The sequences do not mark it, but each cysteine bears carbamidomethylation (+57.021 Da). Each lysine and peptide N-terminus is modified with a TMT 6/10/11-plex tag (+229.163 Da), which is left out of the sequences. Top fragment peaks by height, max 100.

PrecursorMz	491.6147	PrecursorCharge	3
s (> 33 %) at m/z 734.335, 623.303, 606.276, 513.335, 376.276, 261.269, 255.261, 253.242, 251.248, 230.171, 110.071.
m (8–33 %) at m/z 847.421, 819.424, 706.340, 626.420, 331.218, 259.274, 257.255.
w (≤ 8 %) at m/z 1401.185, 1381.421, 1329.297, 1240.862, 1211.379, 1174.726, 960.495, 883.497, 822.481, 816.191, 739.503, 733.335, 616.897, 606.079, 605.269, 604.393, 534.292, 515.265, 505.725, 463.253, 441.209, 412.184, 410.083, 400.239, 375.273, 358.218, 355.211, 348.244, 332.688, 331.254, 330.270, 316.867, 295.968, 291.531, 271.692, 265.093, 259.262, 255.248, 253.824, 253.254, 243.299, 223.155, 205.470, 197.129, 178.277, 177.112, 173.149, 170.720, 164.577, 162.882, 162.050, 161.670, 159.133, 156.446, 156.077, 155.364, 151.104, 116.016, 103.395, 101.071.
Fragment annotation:
imm. Q 101.071
imm. H 110.071
intact tag 230.171
b1 331.218
y1 376.276
a2 463.253
y2 513.335
b3 606.276
y3 626.420
a4 706.340
b4 734.335
y4 739.503
a5 819.424
b5 847.421
b6 960.495
ID: TCDQLLHK (near certain)
Modifications: only the fixed ones
Intensity explained: 55%
Bond coverage: 6 of 7
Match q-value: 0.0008
Precursor neutral mass: 1471.822 Da
Order not shown by the fragments: C2-D3

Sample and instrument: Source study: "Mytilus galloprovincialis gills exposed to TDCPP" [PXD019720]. Organism of origin: Mytilus galloprovincialis. Experimental condition: run type: fraction series; material: gills; mixed conditions: control, solvent control (acetone) and TDCPP 10 µg/L at 7 and 28 days; extract: high pH reversed-phase peptide fraction; fraction: fraction 5. Peptides were produced with trypsin as the protease. Instrument used: LTQ Orbitrap Elite.